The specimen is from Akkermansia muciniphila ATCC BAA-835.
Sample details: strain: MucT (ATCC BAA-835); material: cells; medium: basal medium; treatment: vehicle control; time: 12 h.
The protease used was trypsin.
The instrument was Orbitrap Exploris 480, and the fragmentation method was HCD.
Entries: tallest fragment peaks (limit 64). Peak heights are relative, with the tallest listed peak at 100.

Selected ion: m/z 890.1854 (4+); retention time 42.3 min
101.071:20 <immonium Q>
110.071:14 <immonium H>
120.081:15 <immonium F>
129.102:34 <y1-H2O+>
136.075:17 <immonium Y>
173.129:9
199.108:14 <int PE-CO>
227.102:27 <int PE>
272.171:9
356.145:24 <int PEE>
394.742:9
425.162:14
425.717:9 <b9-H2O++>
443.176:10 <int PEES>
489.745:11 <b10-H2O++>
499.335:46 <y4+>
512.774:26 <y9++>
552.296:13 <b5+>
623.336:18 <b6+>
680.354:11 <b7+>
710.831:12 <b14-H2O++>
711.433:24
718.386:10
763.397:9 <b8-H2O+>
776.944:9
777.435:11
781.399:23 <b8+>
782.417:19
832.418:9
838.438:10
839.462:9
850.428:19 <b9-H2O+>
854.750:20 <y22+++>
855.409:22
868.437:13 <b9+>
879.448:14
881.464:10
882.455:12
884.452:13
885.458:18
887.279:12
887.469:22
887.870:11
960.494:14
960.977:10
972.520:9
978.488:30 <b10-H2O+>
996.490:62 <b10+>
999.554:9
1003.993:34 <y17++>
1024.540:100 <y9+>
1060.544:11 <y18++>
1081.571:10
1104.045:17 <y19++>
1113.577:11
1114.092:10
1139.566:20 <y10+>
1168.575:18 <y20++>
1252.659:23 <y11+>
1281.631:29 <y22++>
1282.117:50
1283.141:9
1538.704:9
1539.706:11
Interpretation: LGMHLAGTSQPEESISYFDEILDPSEPDPVRK
Reliability: strong
PTMs: none
Molecular formula: C156H241N39O54S
Calculated monoisotopic mass: 3556.7032 Da
Precursor error: +2.6 ppm
Matched intensity: 64%
Cleavages seen: 14 of 31
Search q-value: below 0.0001
Protein match: Tetratricopeptide TPR_2 repeat protein (Amuc_0544, B2UP12)
Measured neutral mass: 3556.712 Da
Order not fixed by the main ion series: L1-L5, P11-E12, S16-I21, P24-D28, P29-K32